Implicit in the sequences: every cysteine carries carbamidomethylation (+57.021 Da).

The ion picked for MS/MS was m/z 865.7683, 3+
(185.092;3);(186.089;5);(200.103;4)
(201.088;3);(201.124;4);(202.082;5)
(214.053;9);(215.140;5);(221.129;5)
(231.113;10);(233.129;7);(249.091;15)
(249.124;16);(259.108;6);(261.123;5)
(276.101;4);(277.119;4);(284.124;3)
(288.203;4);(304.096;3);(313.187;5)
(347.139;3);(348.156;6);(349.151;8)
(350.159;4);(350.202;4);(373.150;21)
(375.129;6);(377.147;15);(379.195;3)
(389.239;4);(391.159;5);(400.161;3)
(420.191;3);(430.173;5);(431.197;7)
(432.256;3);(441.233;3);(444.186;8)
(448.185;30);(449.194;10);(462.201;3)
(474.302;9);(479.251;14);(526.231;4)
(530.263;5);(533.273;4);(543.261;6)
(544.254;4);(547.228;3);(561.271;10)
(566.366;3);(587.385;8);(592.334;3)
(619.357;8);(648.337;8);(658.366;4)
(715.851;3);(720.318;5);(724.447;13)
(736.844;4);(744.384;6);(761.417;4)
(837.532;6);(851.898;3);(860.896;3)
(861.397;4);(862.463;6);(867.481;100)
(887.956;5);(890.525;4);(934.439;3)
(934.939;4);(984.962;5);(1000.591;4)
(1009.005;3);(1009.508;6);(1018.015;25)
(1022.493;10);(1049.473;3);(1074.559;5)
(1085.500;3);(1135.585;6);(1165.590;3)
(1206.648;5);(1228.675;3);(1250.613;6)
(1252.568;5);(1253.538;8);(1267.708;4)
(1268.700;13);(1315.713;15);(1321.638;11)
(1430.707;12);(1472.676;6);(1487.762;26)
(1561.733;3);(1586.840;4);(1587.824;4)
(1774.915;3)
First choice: TM(+15.99)QALPYSTVGN(+0.98)SNNYLHLSVLR (prob. 0.98)
PTMs: oxidation on M2 and deamidation on N12; Molecular formula: C113H179N31O37S; Calculated monoisotopic mass: 2594.2799 Da; Precursor error: +1.2 ppm; Protein: Complement C3 (C3, P01024); Protein positions: 440-462; Neutral mass: 2594.283 Da; Stretches of unproven order: T1-M2, P6-Y7, S8-T9, G11-N12, S20-V21, L22-R23
Peaks accounted for: 185.092 -> b2-64, 249.091 -> b2, 288.203 -> y2, 313.187 -> int. QAL, 347.139 -> int. M(+15.99)QA, 348.156 -> int. PYS, 349.151 -> a3, 377.147 -> b3, 420.191 -> a4, 430.173 -> b4-18, 448.185 -> b4, 474.302 -> y4, 533.273 -> a5, 543.261 -> b5-18, 561.271 -> b5, 587.385 -> y5, 658.366 -> y11^2, 724.447 -> y6, 744.384 -> y13^2, 837.532 -> y7, 887.956 -> y16^2, 1000.591 -> y8, 1009.005 -> y18-18^2, 1009.508 -> y18-17^2, 1018.015 -> y18^2, 1074.559 -> y19^2, 1165.590 -> y21-17^2, 1228.675 -> y10, 1315.713 -> y11, 1487.762 -> y13, 1586.840 -> y14, 1774.915 -> y16

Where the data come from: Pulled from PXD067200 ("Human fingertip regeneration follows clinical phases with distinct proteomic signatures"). Organism: Homo sapiens. Recorded for this sample: material: wound fluid; clinical group: fingertip amputation wound; treatment: silicone finger cap. The digesting enzyme was trypsin. The instrument used was Q Exactive HF.